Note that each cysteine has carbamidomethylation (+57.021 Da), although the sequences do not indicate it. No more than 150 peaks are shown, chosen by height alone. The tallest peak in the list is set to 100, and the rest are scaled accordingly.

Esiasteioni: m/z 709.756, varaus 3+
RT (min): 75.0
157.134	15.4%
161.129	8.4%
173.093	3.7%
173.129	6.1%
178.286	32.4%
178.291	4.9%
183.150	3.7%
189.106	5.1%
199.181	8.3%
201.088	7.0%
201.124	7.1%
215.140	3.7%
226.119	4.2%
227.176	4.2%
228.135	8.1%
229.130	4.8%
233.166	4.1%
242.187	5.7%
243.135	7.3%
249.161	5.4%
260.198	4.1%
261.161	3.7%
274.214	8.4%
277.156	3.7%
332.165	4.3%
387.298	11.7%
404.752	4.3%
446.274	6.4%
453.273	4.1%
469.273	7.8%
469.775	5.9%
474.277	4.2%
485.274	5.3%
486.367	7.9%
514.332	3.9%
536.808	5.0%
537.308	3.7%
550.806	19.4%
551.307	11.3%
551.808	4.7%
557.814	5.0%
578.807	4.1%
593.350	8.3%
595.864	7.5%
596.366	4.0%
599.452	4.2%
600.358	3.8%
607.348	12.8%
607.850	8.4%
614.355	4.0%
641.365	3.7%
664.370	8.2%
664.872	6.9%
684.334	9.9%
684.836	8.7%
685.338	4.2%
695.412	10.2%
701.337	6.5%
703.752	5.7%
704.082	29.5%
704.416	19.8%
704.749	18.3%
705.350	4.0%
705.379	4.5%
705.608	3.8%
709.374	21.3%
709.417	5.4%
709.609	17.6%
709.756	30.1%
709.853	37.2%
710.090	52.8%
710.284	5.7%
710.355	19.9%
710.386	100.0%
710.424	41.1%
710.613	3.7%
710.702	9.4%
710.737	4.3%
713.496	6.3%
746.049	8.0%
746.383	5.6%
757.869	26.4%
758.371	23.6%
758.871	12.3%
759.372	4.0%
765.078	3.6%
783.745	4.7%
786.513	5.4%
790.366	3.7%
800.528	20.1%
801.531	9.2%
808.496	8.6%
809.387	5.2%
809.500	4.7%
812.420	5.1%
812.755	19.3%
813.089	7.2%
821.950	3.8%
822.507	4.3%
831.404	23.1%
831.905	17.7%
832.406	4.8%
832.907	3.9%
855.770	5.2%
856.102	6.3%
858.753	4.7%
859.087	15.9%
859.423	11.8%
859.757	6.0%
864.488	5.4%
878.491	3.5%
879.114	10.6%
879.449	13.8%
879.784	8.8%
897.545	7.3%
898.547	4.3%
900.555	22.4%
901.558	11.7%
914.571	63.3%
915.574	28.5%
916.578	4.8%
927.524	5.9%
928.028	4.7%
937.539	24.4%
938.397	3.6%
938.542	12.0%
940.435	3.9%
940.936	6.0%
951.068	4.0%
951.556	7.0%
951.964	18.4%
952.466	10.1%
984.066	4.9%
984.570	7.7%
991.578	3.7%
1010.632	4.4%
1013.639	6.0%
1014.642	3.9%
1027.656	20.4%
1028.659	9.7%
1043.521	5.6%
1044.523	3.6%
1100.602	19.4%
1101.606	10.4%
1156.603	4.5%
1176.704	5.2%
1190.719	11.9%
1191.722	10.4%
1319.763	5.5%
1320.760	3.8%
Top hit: no peptide assigned
Observed mass: 2126.246 Da

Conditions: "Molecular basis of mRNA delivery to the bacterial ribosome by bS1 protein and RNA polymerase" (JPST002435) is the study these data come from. Taxon: Escherichia coli. Sample conditions: fraction: peptide SEC fraction 7. The digesting enzyme was trypsin. Instrument: Orbitrap Fusion Lumos (fragmentation by HCD).